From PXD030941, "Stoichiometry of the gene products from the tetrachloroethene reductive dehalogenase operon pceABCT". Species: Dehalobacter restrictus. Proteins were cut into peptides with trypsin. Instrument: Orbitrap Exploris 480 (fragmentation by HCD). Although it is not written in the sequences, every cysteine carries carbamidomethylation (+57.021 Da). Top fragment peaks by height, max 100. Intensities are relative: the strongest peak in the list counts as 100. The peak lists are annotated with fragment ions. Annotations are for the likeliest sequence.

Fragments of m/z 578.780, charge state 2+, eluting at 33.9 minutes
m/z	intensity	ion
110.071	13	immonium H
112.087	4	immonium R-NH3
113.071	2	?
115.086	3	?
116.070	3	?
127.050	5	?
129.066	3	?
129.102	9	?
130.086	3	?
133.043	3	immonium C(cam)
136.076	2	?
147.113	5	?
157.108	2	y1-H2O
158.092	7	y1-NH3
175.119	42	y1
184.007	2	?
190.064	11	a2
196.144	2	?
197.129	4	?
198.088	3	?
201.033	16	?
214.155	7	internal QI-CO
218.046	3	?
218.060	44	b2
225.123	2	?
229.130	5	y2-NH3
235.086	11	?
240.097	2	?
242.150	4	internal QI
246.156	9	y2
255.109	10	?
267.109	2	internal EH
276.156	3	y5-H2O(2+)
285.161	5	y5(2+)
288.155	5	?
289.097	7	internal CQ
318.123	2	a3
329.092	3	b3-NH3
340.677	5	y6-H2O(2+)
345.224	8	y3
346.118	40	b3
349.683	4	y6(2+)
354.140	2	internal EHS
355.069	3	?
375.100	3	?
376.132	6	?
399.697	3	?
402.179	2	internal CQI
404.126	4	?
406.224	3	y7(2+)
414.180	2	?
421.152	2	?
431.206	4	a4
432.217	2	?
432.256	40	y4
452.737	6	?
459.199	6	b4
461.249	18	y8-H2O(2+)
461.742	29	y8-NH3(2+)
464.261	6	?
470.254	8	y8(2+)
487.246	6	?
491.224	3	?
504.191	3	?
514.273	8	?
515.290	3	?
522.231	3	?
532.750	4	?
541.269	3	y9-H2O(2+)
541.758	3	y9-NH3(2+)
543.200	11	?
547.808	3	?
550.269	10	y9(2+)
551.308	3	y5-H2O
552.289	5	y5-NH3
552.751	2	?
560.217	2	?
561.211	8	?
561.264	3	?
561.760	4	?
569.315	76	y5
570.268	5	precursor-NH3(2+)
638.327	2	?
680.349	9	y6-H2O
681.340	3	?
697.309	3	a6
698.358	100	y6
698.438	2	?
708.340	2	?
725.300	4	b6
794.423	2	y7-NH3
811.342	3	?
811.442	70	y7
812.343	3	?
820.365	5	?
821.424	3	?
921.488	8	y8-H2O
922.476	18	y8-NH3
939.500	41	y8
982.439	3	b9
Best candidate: GCQIEHSVAR
Confidence: secure
Modified residues: only the fixed ones | Backbone bonds with an ion: 9 of 9 | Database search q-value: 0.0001 | Protein: Bifunctional protein GlmU (glmU, A0A857DGH1) | Position in protein: 305-314 | Precursor neutral mass: 1155.545 Da | Order not shown by the fragments: none